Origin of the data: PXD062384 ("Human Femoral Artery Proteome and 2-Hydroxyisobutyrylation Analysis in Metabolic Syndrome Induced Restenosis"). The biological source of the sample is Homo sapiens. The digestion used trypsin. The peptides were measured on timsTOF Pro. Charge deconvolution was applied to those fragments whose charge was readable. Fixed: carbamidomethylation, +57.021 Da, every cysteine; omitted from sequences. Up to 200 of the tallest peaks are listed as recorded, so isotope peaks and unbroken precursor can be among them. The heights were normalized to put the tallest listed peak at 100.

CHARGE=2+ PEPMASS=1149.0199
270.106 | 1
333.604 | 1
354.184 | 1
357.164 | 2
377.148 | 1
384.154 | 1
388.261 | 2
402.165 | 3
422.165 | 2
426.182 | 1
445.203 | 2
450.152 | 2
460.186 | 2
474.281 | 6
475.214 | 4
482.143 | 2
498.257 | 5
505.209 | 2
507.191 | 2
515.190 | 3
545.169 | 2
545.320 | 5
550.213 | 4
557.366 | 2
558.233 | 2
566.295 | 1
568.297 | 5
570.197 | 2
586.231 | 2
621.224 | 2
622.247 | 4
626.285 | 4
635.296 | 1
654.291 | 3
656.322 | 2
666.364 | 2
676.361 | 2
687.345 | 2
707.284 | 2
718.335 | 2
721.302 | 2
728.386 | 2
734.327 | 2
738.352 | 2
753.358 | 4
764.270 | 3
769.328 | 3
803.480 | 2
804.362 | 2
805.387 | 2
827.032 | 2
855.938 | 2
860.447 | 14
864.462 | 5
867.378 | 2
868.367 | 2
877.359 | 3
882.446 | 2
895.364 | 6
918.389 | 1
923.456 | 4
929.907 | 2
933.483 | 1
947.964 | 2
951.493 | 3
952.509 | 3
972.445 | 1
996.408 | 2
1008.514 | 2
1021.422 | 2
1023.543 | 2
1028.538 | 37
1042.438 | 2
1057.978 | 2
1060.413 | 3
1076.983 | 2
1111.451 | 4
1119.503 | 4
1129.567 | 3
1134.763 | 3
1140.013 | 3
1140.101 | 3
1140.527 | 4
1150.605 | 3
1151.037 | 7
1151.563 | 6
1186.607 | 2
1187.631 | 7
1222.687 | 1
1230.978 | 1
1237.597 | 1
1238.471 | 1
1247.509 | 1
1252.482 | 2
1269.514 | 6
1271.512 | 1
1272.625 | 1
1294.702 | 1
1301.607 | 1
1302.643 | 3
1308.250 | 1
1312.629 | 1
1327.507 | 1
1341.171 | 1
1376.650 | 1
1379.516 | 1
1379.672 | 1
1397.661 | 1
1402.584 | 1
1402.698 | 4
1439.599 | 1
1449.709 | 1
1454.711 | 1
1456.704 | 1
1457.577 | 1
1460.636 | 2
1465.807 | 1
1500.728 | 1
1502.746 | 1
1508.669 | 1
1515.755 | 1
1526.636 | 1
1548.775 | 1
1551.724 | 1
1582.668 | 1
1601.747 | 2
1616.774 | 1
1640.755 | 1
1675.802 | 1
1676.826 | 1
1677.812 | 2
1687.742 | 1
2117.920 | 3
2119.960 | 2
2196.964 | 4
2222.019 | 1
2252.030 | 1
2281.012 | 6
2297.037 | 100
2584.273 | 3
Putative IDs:
1. GSSTSMACITDGTPAPSMAWLR (firm)
PTMs: only the fixed ones
Theoretical neutral mass: 2296.0286 Da
Mass error: -1.5 ppm
Intensity explained: 47%
Cleavages seen: 12 of 21
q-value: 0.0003
Species: Homo sapiens
Labelled peaks:
* 474.281 = y3
* 545.320 = y4
* 676.361 = y5
* 860.447 = y7
* 1028.538 = y9
* 1129.567 = y10
* 1186.607 = y11
* 1301.607 = y12
* 1402.698 = y13
* 1515.755 = y14
* 1675.802 = y15
* 1076.983 = y20++
* 622.247 = b7
* 895.364 = b9
* 996.408 = b10
* 1111.451 = b11
* 1269.514 = b13
* 2222.019 = y21-H2O
* 402.165 = b5-H2O
* 764.270 = b8-H2O
* 877.359 = b9-H2O
* 1140.013 = parent-H2O++
* 2297.037 = parent